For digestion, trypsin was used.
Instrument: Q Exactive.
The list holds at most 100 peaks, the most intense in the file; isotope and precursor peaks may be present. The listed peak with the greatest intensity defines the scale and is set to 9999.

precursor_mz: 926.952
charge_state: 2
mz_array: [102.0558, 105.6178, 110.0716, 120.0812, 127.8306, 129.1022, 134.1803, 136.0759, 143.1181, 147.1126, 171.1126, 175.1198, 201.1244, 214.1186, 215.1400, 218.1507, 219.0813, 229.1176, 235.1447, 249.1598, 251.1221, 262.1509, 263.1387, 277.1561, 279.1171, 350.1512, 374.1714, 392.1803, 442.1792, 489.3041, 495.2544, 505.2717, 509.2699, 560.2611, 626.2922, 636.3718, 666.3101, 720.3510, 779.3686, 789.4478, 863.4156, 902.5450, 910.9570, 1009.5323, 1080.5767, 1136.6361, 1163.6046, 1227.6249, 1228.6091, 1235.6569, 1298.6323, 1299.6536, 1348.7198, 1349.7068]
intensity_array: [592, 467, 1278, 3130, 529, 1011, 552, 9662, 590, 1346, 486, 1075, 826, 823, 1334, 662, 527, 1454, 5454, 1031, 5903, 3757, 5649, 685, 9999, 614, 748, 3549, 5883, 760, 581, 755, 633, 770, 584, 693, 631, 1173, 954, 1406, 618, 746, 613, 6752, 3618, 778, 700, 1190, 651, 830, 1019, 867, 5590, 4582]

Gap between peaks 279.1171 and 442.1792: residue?
Here the gap is 163.0621, a match for tyrosine (Y) with its residue mass of 163.0633.

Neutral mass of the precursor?
From (m/z − 1.00728) × 2 we get 1851.889 Da.

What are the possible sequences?
MFYLAM(+15.99)APEFFGTIAK
Match confidence: high, 99%
Competing matches: none in contention

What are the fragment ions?
279.12  b2
136.08  imm Y
1009.53  y9
251.12  a2
442.18  b3
1080.58  y10
120.08  imm F
147.11  y1
215.14  internal TI
1227.62  y11
249.16  internal YL-CO
1298.63  y12
129.10  y1-H2O
201.12  y2-NH3
489.30  y5
505.27  y9 2+
374.17  internal PEF
1163.60  y11-CH4SO
636.37  y6
277.16  internal YL
218.15  y2
102.06  imm E
626.29  b5
219.08  internal AM(+15.99)

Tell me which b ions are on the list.
b2, b3 and b5.

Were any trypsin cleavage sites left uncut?
None present.

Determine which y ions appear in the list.
y1, y2, y5, y6, y9, y10, y11 and y12.

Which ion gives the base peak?
mz=279.1171; ion=b2; description=the first 2 residues (MF), charge 1+